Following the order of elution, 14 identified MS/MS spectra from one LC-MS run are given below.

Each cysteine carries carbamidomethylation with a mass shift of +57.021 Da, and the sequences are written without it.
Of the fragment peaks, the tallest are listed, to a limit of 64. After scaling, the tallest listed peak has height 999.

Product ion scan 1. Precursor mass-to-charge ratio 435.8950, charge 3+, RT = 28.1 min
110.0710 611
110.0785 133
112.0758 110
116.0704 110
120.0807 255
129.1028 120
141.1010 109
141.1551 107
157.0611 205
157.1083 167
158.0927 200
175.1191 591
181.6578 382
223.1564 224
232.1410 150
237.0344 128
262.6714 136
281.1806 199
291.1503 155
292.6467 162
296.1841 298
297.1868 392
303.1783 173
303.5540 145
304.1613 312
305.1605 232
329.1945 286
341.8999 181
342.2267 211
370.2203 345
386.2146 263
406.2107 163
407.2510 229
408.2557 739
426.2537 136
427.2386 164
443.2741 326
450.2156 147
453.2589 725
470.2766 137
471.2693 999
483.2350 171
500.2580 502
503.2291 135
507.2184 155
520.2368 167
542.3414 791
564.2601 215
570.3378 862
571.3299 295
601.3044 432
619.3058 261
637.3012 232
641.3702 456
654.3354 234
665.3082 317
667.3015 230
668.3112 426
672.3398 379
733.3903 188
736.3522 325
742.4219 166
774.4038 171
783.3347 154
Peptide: RGGVTVATNM[Oxidation]AGR
Conf.: 99%
Modifications: oxidation on M10 | Formula: C51H92N20O18S | Mass error: +1.0 ppm | Bond coverage: 9 of 12 | Precursor neutral mass: 1304.663 Da | Stretches of unproven order: R1-V4
Fragment assignments: 157.1083: y1-H2O | 158.0927: y1-NH3 | 175.1191: y1 | 232.1410: y2 | 303.1783: y3 | 342.2267: a4 | 370.2203: b4 | 386.2146: y4-CH4SO | 443.2741: a5 | 450.2156: y4 | 453.2589: b5-H2O | 471.2693: b5 | 500.2580: y5-CH4SO | 542.3414: a6 | 564.2601: y5 | 570.3378: b6 | 601.3044: y6-CH4SO | 641.3702: b7 | 665.3082: y6 | 672.3398: y7-CH4SO | 742.4219: b8

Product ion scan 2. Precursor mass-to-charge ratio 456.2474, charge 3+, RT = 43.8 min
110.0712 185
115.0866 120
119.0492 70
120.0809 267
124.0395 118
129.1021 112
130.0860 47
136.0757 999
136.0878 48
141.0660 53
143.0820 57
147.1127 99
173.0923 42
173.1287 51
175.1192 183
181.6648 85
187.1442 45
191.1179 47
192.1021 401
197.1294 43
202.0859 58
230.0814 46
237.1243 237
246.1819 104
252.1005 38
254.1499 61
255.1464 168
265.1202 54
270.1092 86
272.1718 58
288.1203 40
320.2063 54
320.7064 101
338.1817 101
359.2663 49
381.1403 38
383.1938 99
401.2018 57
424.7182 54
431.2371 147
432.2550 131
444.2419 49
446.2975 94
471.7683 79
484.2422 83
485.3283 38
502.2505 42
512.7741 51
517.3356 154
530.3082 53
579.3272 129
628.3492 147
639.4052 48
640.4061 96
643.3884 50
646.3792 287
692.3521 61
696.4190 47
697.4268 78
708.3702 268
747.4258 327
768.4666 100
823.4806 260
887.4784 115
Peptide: AATVHPM[Oxidation]LVAANR
Conf.: 90%
Modifications: oxidation on M7 | Formula: C58H99N19O17S | Mass error: +1.2 ppm | Bond coverage: 7 of 12 | Precursor neutral mass: 1365.720 Da | Stretches of unproven order: T3-V4, P6-M7, A10-N12
Fragment assignments: 110.0712: immonium H | 115.0866: a2 | 143.0820: b2 | 175.1192: y1 | 431.2371: y4 | 444.2419: y8++ | 512.7741: y9++ | 530.3082: y5 | 643.3884: y6 | 823.4806: y8-CH4SO | 887.4784: y8
Likely interfering peptide: YTEASLVK, 2+, precursor 455.75. Ions: 147.1127: y1 | 246.1819: y2 | 265.1202: b2 | 359.2663: y3 | 446.2975: y4 | 517.3356: y5 | 646.3792: y6 | 747.4258: y7

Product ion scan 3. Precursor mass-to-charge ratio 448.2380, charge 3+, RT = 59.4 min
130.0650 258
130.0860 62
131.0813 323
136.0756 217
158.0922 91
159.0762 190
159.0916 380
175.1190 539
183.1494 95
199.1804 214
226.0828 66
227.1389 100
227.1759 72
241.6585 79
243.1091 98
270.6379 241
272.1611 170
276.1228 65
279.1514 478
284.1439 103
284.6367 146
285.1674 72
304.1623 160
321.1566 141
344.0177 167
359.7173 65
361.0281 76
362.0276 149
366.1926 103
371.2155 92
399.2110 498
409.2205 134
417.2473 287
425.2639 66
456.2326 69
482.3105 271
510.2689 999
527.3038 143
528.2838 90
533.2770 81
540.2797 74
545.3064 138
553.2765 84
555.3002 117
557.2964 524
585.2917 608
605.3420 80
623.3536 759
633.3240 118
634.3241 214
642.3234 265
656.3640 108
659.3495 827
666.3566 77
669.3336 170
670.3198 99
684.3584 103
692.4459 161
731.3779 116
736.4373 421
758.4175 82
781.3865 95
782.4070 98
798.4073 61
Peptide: RQNWVNQLER
Conf.: 99%
Modifications: none | Formula: C57H91N21O17 | Mass error: +1.5 ppm | Bond coverage: 8 of 9 | Precursor neutral mass: 1341.692 Da | Stretches of unproven order: R1-Q2
Fragment assignments: 158.0922: y1-NH3 | 159.0916: immonium W | 175.1190: y1 | 284.1439: b4-H2O++ | 284.6367: b4-NH3++ | 285.1674: b2 | 304.1623: y2 | 371.2155: a3 | 399.2110: b3 | 417.2473: y3 | 528.2838: y4-NH3 | 545.3064: y4 | 557.2964: a4 | 585.2917: b4 | 642.3234: y5-NH3 | 656.3640: a5 | 659.3495: y5 | 684.3584: b5 | 758.4175: y6 | 798.4073: b6
Likely interfering peptide: SALLTAYR, 2+, precursor 447.76. Ions: 159.0762: b2 | 272.1611: b3 | 409.2205: y3 | 510.2689: y4 | 623.3536: y5 | 736.4373: y6

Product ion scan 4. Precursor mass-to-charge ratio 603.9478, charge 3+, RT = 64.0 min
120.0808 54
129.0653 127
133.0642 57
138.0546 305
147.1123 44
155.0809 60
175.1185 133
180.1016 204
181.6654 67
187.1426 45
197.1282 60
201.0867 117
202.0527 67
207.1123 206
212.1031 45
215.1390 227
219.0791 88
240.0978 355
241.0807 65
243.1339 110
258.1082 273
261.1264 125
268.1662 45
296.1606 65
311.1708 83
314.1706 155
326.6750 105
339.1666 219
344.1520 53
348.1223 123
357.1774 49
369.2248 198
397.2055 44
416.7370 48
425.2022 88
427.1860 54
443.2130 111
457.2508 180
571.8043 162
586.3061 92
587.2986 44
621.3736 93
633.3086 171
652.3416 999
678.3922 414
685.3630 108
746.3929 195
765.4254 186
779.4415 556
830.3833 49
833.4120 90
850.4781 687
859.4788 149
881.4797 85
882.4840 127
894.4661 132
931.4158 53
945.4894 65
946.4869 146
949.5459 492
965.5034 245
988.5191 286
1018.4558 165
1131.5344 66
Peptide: SFDDLTISTSSNTEHR
Conf.: 90%
Modifications: none | Formula: C74H116N22O31 | Mass error: +2.1 ppm | Bond coverage: 5 of 15 | Precursor neutral mass: 1808.822 Da | Stretches of unproven order: S1-T6, S10-H15
Fragment assignments: 120.0808: immonium F | 175.1185: y1 | 207.1123: a2 | 830.3833: y7 | 931.4158: y8 | 1018.4558: y9 | 1131.5344: y10
Likely interfering peptide: ELAELPGEPPR, 2+, precursor 604.32. Ions: 243.1339: b2 | 314.1706: b3 | 369.2248: y3 | 443.2130: b4 | 652.3416: y6 | 765.4254: y7 | 894.4661: y8 | 965.5034: y9

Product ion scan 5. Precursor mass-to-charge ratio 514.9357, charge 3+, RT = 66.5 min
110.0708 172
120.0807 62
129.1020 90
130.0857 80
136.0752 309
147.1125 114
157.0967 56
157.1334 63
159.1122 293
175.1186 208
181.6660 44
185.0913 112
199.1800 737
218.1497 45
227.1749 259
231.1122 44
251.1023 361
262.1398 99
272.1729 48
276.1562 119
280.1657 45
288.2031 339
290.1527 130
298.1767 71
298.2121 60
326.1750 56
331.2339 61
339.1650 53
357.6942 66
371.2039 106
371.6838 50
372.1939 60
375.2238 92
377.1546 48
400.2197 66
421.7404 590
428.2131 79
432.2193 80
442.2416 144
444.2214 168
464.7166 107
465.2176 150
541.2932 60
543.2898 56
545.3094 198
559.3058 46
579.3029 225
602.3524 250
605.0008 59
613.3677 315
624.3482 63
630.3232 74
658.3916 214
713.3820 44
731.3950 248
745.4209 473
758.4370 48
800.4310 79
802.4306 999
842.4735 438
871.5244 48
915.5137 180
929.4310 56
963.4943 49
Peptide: DYQQHLANIELAK
Conf.: 90%
Modifications: none | Formula: C68H107N19O22 | Mass error: +0.9 ppm | Bond coverage: 5 of 12 | Precursor neutral mass: 1541.785 Da | Stretches of unproven order: D1-H5, A7-E10
Fragment assignments: 110.0708: immonium H | 129.1020: y1-H2O | 130.0857: y1-NH3 | 136.0752: immonium Y | 147.1125: y1 | 218.1497: y2 | 251.1023: a2 | 331.2339: y3 | 758.4370: y7 | 871.5244: y8
Likely interfering peptide: LLAEGGLIDK, 2+, precursor 514.80. Ions: 227.1749: b2 | 262.1398: y2 | 298.2121: b3 | 375.2238: y3 | 602.3524: y6 | 731.3950: y7 | 802.4306: y8 | 915.5137: y9

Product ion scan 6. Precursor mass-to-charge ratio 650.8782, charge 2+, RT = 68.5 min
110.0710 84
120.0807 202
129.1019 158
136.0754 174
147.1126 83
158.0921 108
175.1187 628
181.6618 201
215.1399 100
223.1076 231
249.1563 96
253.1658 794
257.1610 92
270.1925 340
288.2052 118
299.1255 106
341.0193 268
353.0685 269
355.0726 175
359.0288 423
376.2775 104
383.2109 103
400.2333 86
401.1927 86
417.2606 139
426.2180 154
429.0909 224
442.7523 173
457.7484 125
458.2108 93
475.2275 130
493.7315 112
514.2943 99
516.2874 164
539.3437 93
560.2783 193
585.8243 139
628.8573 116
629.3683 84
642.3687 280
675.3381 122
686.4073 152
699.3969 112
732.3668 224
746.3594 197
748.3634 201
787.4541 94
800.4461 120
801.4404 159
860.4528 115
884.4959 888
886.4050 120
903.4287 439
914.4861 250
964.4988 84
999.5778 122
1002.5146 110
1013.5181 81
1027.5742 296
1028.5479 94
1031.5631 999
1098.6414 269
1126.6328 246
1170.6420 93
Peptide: IRFPANTNLVR
Conf.: 99%
Modifications: none | Formula: C58H97N19O15 | Mass error: +0.5 ppm | Bond coverage: 8 of 10 | Precursor neutral mass: 1299.742 Da | Stretches of unproven order: I1-R2, A5-N6
Fragment assignments: 120.0807: immonium F | 158.0921: y1-NH3 | 175.1187: y1 | 253.1658: b2-NH3 | 257.1610: y2-NH3 | 270.1925: b2 | 400.2333: b3-NH3 | 417.2606: b3 | 442.7523: y8++ | 457.7484: b8++ | 514.2943: b9++ | 516.2874: y9++ | 585.8243: y10-NH3++ | 642.3687: prec-NH3++ | 699.3969: b6 | 787.4541: y7 | 800.4461: b7 | 884.4959: y8 | 914.4861: b8 | 999.5778: a9 | 1027.5742: b9 | 1031.5631: y9 | 1098.6414: a10 | 1126.6328: b10 | 1170.6420: y10-NH3

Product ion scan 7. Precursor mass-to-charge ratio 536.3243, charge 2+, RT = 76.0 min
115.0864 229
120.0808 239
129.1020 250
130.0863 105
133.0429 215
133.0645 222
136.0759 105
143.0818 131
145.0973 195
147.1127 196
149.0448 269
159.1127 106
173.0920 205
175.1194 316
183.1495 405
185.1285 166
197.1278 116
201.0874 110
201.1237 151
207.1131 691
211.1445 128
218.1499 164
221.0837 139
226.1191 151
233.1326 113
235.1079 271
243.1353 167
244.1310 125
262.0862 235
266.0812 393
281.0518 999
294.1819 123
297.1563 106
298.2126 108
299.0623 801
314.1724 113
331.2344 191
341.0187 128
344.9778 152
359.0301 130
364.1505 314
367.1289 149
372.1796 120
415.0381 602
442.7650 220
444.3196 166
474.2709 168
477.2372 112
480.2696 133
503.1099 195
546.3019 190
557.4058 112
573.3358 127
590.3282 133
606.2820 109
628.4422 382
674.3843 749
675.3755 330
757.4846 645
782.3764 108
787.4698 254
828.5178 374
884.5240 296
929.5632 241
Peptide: AATAEALLLAK
Conf.: 99%
Modifications: none | Formula: C48H86N12O15 | Mass error: +0.5 ppm | Bond coverage: 9 of 10 | Precursor neutral mass: 1070.634 Da | Stretches of unproven order: none
Fragment assignments: 115.0864: a2 | 129.1020: y1-H2O | 130.0863: y1-NH3 | 143.0818: b2 | 147.1127: y1 | 201.1237: y2-NH3 | 218.1499: y2 | 226.1191: b3-H2O | 244.1310: b3 | 297.1563: b4-H2O | 298.2126: internal ALL | 314.1724: internal EAL | 331.2344: y3 | 444.3196: y4 | 557.4058: y5 | 628.4422: y6 | 757.4846: y7 | 828.5178: y8 | 929.5632: y9
Likely interfering peptide: VSPITVLGER, 2+, precursor 535.81. Ions: 175.1194: y1 | 474.2709: y4 | 573.3358: y5 | 674.3843: y6 | 787.4698: y7 | 884.5240: y8

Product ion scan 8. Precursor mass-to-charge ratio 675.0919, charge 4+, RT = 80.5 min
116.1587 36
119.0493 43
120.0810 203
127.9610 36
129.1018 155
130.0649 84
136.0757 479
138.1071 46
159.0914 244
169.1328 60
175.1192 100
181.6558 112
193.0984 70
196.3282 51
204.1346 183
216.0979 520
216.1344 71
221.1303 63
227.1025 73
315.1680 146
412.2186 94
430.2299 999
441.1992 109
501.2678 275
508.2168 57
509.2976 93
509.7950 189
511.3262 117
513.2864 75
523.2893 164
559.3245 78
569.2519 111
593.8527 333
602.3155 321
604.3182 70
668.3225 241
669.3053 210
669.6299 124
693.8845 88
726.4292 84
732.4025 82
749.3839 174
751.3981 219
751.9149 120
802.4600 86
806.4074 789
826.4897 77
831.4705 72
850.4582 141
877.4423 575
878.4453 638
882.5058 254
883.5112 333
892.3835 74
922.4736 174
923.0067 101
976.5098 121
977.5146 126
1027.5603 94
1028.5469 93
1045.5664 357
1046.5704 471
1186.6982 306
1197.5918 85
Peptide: M[Oxidation]HGVQVWSGPTDAEPPDRPIPGPLK
Conf.: 90%
Modifications: oxidation on M1 | Formula: C120H185N33O36S | Mass error: +0.2 ppm | Bond coverage: 9 of 24 | Precursor neutral mass: 2696.338 Da | Stretches of unproven order: M1-V4, S8-G9, P10-T11, A13-E14, P15-I20, P21-K25
Fragment assignments: 129.1018: y1-H2O | 159.0914: immonium W | 441.1992: b4 | 501.2678: y14+++ | 511.3262: y5 | 569.2519: b5 | 593.8527: y11++ | 604.3182: b6-CH4SO | 668.3225: b6 | 693.8845: y13++ | 751.3981: y14++ | 850.4582: y16++ | 922.4736: y18++ | 1186.6982: y11
Likely interfering peptide: TNVSKPVVGYVAGFTAPEGK, 3+, precursor 674.36. Ions: 204.1346: y2 | 216.0979: b2 | 315.1680: b3 | 430.2299: y4 | 602.3155: y6 | 749.3839: y7 | 806.4074: y8 | 877.4423: y9 | 882.5058: b9 | 976.5098: y10 | 1045.5664: b10

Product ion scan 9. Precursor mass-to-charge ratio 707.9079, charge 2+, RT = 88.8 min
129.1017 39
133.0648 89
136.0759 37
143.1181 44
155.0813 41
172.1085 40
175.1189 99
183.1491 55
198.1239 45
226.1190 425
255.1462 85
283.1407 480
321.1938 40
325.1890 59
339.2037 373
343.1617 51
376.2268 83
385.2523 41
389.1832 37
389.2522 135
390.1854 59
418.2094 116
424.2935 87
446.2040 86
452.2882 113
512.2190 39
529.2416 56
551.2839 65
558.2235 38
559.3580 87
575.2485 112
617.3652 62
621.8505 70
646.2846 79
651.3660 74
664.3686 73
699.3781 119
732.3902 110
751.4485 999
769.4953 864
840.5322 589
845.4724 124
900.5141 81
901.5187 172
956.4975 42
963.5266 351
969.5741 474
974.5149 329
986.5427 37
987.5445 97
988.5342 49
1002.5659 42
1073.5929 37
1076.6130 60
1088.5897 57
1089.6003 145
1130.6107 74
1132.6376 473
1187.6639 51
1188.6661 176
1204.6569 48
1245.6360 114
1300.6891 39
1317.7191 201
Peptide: IPQLPDPPALPTR
Conf.: 98%
Modifications: none | Formula: C65H107N17O18 | Mass error: +2.3 ppm | Bond coverage: 5 of 12 | Precursor neutral mass: 1413.801 Da | Stretches of unproven order: P2-Q3, P5-D6, P7-T12
Fragment assignments: 175.1189: y1 | 183.1491: a2 | 321.1938: b3-H2O | 339.2037: b3 | 376.2268: y7++ | 424.2935: a4 | 452.2882: b4 | 551.2839: internal PQLPD | 651.3660: y12++ | 664.3686: b6 | 751.4485: y7 | 963.5266: y9 | 1076.6130: y10
Likely interfering peptide: VADGVELDIDTLR, 2+, precursor 708.37. Ions: 343.1617: b4 | 389.2522: y3 | 617.3652: y5 | 732.3902: y6 | 845.4724: y7 | 974.5149: y8 | 1073.5929: y9 | 1130.6107: y10 | 1245.6360: y11

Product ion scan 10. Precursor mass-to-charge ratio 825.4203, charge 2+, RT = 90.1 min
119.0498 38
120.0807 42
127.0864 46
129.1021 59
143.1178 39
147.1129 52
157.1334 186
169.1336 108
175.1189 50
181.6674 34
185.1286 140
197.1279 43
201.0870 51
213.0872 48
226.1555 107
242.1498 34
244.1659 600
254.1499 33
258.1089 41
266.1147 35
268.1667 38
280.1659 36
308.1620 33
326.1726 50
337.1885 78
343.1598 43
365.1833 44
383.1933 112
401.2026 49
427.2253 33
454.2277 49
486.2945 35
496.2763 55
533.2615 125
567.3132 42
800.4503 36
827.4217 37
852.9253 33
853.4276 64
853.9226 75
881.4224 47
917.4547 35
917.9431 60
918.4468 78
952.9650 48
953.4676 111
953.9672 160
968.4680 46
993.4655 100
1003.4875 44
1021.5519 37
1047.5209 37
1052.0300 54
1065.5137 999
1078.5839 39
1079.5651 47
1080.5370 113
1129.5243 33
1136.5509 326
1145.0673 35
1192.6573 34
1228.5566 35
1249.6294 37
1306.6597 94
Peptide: ETLGLAPSGSCFLAAR
Conf.: 90%
Modifications: only the fixed ones | Formula: C71H116N20O23S | Mass error: +1.1 ppm | Bond coverage: 7 of 15 | Precursor neutral mass: 1648.826 Da | Stretches of unproven order: E1-L3, G9-A15
Fragment assignments: 120.0807: immonium F | 175.1189: y1 | 213.0872: b2-H2O | 242.1498: internal GLA | 326.1726: b3-H2O | 383.1933: b4-H2O | 401.2026: b4 | 496.2763: b5-H2O | 533.2615: y10++ | 567.3132: b6-H2O | 881.4224: y8 | 968.4680: y9 | 1065.5137: y10 | 1136.5509: y11 | 1249.6294: y12 | 1306.6597: y13

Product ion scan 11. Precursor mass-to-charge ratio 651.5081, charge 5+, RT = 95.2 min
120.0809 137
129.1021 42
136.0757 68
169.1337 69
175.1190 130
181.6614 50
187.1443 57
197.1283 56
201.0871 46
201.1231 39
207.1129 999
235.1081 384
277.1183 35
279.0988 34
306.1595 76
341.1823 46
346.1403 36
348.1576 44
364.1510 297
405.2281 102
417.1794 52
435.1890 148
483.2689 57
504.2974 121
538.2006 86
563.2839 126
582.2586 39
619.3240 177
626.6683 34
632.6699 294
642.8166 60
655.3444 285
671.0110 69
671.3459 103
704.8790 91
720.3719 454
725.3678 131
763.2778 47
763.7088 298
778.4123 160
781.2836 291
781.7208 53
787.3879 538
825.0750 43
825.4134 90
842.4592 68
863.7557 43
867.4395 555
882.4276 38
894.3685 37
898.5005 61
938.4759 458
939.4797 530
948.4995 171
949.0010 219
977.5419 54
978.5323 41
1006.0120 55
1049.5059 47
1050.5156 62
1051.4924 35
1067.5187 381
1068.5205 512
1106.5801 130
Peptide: MGSFDAGDIADYDPDKFVALCSERPAIHR
Conf.: 99%
Modifications: only the fixed ones | Formula: C141H213N39O46S2 | Mass error: +2.2 ppm | Bond coverage: 15 of 28 | Precursor neutral mass: 3252.504 Da | Stretches of unproven order: M1-D5, G7-D8, P14-D15, A19-L20, S22-H28
Fragment assignments: 120.0809: immonium F | 136.0757: immonium Y | 175.1190: y1 | 341.1823: internal PDK | 483.2689: y8++ | 538.2006: b5 | 563.2839: y9++ | 632.6699: y16+++ | 655.3444: y11++ | 671.0110: y17+++ | 671.3459: y17+++ isotope | 704.8790: y12++ | 725.3678: y18+++ | 763.2778: b8-H2O | 763.7088: y19+++ | 778.4123: y13++ | 781.2836: b8 | 787.3879: y20+++ | 825.0750: y21+++ | 825.4134: y21+++ isotope | 842.4592: y14++ | 882.4276: y23+++ | 894.3685: b9 | 948.4995: y16++ | 949.0010: y16++ isotope | 1006.0120: y17++

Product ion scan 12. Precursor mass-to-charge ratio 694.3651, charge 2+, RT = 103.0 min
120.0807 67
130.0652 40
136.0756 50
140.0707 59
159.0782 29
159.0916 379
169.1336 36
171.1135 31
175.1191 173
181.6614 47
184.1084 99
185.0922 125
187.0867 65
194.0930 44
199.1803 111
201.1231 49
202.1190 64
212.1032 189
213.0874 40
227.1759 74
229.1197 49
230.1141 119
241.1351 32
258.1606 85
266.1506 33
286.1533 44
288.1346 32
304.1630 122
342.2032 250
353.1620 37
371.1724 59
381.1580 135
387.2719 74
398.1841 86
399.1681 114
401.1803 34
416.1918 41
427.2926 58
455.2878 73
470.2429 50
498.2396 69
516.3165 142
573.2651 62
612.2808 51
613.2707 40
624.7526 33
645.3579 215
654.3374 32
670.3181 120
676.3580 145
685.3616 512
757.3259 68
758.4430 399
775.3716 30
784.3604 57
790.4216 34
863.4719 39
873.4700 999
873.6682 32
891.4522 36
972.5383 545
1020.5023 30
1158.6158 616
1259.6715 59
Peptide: QTWVDLEELVR
Conf.: 99%
Modifications: none | Formula: C62H98N16O20 | Mass error: +0.9 ppm | Bond coverage: 9 of 10 | Precursor neutral mass: 1386.716 Da | Stretches of unproven order: L9-V10
Fragment assignments: 159.0916: immonium W | 175.1191: y1 | 201.1231: internal DL-CO | 202.1190: a2 | 212.1032: b2-H2O | 213.0874: b2-NH3 | 229.1197: internal DL | 230.1141: b2 | 258.1606: internal WV-CO | 286.1533: internal WV | 288.1346: internal TW | 342.2032: internal ELV | 387.2719: y3 | 398.1841: b3-H2O | 399.1681: b3-NH3 | 401.1803: internal WVD | 416.1918: b3 | 498.2396: b4-NH3 | 516.3165: y4 | 612.2808: b5-H2O | 645.3579: y5 | 685.3616: prec-H2O++ | 758.4430: y6 | 873.4700: y7 | 972.5383: y8 | 1158.6158: y9 | 1259.6715: y10

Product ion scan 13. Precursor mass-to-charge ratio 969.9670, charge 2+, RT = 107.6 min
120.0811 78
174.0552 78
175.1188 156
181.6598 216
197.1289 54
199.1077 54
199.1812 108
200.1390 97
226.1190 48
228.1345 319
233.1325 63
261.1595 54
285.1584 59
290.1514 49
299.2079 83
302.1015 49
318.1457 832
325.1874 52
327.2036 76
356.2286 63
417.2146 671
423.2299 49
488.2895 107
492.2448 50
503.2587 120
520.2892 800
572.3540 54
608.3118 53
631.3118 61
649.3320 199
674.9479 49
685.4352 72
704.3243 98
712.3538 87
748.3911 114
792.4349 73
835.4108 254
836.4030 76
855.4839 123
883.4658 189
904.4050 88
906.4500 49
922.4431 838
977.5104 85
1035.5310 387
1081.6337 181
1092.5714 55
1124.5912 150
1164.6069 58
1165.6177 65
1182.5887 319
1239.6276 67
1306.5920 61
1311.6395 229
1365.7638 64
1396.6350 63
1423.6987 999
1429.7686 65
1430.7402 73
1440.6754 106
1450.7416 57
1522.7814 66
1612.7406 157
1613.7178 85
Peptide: GGIVGDEEFISWEPFTR
Conf.: 99%
Modifications: none | Formula: C89H127N21O28 | Mass error: +1.8 ppm | Bond coverage: 11 of 16 | Precursor neutral mass: 1937.919 Da | Stretches of unproven order: G1-I3, G5-D6, P14-T16
Fragment assignments: 120.0811: immonium F | 175.1188: y1 | 200.1390: a3 | 228.1345: b3 | 261.1595: internal FI | 299.2079: a4 | 302.1015: internal GDE | 327.2036: b4 | 503.2587: y4-NH3 | 520.2892: y4 | 649.3320: y5 | 835.4108: y6 | 904.4050: b9 | 922.4431: y7 | 1035.5310: y8 | 1182.5887: y9 | 1311.6395: y10 | 1440.6754: y11 | 1612.7406: y13

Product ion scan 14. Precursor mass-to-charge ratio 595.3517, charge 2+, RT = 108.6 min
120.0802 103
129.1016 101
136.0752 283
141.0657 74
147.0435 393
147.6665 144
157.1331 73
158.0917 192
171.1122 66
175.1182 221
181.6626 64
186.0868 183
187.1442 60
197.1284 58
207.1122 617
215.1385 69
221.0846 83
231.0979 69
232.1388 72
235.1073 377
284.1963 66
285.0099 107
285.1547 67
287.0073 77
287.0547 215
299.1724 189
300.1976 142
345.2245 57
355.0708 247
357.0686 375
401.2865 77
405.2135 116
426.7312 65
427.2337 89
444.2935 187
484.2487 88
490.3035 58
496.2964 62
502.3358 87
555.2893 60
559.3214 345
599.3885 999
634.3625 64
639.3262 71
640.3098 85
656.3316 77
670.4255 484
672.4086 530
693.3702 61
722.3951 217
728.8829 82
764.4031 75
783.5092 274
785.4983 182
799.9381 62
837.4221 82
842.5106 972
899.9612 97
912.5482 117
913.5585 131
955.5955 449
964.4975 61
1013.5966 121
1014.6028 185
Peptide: AYLGLLDVLGR
Conf.: 99%
Modifications: none | Formula: C55H92N14O15 | Mass error: +1.8 ppm | Bond coverage: 9 of 10 | Precursor neutral mass: 1188.689 Da | Stretches of unproven order: A1-Y2
Fragment assignments: 136.0752: immonium Y | 158.0917: y1-NH3 | 175.1182: y1 | 207.1122: a2 | 232.1388: y2 | 235.1073: b2 | 284.1963: internal LGL | 345.2245: y3 | 405.2135: b4 | 444.2935: y4 | 559.3214: y5 | 672.4086: y6 | 842.5106: y8 | 955.5955: y9
Likely interfering peptide: NAINAATLTELAPTLLR, 3+, precursor 594.68. Ions: 186.0868: b2 | 299.1724: b3 | 401.2865: y3 | 484.2487: b5 | 502.3358: y4 | 555.2893: b6 | 599.3885: y5 | 670.4255: y6 | 783.5092: y7 | 912.5482: y8 | 1013.5966: y9

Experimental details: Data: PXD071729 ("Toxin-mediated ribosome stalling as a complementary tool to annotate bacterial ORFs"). organism=Mycobacterium tuberculosis H37Rv. The study uses induction of the ribosome-stalling toxin VapC4 in Mycobacterium tuberculosis to find newly synthesized proteins and help annotate open reading frames. A vapC4 expression plasmid was induced (or not) with anhydrotetracycline in a parental strain and a vapBC4 deletion strain, and nascent proteins were labelled and enriched. The digesting enzyme was trypsin. Spectra from Orbitrap Eclipse.